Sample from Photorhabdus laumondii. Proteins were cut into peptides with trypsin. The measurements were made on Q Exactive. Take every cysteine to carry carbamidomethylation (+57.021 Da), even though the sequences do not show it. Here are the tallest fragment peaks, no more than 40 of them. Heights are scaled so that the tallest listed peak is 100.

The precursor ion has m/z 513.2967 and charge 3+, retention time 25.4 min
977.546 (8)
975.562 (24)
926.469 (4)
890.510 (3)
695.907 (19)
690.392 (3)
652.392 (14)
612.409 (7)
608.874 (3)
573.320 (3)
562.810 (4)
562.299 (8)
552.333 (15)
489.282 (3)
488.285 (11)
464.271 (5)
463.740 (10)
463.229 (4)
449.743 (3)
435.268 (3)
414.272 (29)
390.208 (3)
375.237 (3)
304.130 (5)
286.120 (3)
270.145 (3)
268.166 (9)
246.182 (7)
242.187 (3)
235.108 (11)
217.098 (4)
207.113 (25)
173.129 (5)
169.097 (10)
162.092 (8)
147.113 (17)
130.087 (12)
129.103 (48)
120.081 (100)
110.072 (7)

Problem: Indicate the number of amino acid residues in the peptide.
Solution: Number of residues: 14.

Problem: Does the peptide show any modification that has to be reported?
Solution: No.

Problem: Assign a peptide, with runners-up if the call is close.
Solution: FSSIKPEHVVPAVK, almost certain, 99%

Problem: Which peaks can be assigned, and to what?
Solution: {"y(1)+ +K": 147.113, "y(2)+ +V": 246.182, "y(4)+ +PA": 414.272, "y(6)+ +VV": 612.409, "y(7)++ +H": 375.237, "y(9)+ +PE": 975.562, "y(9)++": 488.285, "y(10)++ +K": 552.333, "y(11)++ +I": 608.874, "y(12)++ +S": 652.392, "y(12)+++": 435.268, "y(13)++ +S": 695.907, "y(13)+++": 464.271, "b(2)+ +FS": 235.108, "b(8)+": 926.469, "b(8)++": 463.740, "b(10)++ +VV": 562.810, "y(1)-H2O+": 129.103, "y(1)-NH3+": 130.087, "b(2)-H2O+": 217.098, "b(3)-H2O+": 304.130, "a(2)+": 207.113, "int(PA)": 169.097, "int(IK)": 242.187, "int(VPA)": 268.166, "int(PEHV)": 463.229, "int(PEHVV)": 562.299, "H immonium": 110.072, "F immonium": 120.081}